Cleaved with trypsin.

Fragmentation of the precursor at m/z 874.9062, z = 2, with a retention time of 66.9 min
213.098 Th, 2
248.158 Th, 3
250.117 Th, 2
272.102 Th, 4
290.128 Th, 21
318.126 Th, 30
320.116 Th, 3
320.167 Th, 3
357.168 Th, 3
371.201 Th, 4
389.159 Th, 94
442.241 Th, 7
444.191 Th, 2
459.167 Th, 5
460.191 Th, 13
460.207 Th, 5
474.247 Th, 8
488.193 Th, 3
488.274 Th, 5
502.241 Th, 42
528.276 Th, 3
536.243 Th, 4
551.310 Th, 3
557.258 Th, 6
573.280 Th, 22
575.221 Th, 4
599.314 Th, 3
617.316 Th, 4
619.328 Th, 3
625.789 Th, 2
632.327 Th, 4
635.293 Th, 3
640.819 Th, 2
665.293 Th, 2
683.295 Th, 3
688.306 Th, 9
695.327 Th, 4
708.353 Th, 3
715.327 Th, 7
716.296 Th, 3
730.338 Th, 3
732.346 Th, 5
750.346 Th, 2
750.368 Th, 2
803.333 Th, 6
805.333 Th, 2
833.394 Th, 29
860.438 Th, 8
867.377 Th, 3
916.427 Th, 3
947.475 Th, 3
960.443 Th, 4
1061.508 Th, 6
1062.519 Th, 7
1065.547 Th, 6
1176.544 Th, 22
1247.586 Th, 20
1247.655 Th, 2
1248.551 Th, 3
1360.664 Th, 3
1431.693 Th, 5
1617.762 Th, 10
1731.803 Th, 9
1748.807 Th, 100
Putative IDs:
* MWAIADDITDEEAIR (prob. 0.99)
Monoisotopic mass: 1747.8087 Da | Mass error: -6.2 ppm | Explained intensity: 76% | Cleavages seen: 11 of 14 | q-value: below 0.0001 | Residues whose order the peaks leave open: E12-R15
Annotated peaks: a2 290.128; b2 318.126; b3 389.159; int WAIA 442.241; a4 474.247; y4 488.274; b4 502.241; b5 573.280; y5-H2O 599.314; y5 617.316; b6 688.306; y6-NH3 715.327; y6 732.346; b7 803.333; y7 833.394; b8 916.427; y9 1061.508; y9 13C 1062.519; y10 1176.544; y11 1247.586; y12 1360.664; y13 1431.693; y14 1617.762; precursor 1748.807